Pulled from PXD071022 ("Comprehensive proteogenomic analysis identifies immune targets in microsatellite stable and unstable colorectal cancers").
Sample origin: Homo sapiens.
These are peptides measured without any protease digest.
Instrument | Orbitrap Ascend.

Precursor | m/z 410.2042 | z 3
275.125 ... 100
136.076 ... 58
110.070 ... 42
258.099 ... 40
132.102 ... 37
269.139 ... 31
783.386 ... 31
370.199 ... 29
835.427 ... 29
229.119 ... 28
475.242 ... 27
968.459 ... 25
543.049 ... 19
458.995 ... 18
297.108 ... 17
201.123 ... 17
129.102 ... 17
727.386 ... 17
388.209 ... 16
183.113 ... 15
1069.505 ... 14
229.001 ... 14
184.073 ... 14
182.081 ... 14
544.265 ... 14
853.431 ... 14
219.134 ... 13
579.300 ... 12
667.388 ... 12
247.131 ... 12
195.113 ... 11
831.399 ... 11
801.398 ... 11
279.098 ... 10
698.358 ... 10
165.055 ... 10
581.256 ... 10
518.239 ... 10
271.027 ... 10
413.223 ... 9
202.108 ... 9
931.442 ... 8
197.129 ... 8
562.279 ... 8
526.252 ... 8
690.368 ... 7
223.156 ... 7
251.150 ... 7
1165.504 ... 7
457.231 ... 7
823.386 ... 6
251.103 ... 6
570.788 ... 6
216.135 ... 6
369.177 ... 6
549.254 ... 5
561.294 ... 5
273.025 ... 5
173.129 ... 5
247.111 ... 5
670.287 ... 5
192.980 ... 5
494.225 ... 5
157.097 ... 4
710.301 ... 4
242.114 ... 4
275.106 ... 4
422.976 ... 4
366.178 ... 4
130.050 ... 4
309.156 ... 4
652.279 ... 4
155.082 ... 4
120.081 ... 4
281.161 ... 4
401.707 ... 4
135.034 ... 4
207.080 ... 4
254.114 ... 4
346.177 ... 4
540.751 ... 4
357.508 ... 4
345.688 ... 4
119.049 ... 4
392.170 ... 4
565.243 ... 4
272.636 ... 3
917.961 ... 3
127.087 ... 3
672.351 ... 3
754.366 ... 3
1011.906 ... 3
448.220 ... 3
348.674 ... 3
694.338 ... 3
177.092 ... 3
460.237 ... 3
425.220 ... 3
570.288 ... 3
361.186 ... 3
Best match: HHISSKYDEL
Reliability: 0.99
Elemental formula: C54H81N15O18 | Matched intensity: 49% | Protein: THO complex subunit 2 (THOC2, Q8NI27) | Observed mass: 1227.591 Da
Annotated peaks: 275.125 -> b2, 136.076 -> Y immonium, 110.070 -> H immonium, 132.102 -> y1, 370.199 -> b3-H2O, 835.427 -> b7-H2O, 229.119 -> b4-H2O^2, 475.242 -> b4, 968.459 -> b8, 201.123 -> internal IS, 388.209 -> b3, 183.113 -> internal IS-H2O, 544.265 -> b5-H2O, 853.431 -> b7, 247.131 -> a2, 279.098 -> internal YD, 562.279 -> b5, 690.368 -> b6, 223.156 -> internal HI-CO, 251.150 -> internal HI, 457.231 -> b4-H2O, 823.386 -> y7-H2O, 251.103 -> internal YD-CO, 216.135 -> internal SK, 549.254 -> b9^2, 173.129 -> internal IS-CO, 494.225 -> internal SKYD, 345.688 -> b6^2, 272.636 -> b5-H2O^2, 672.351 -> b6-H2O, 754.366 -> y6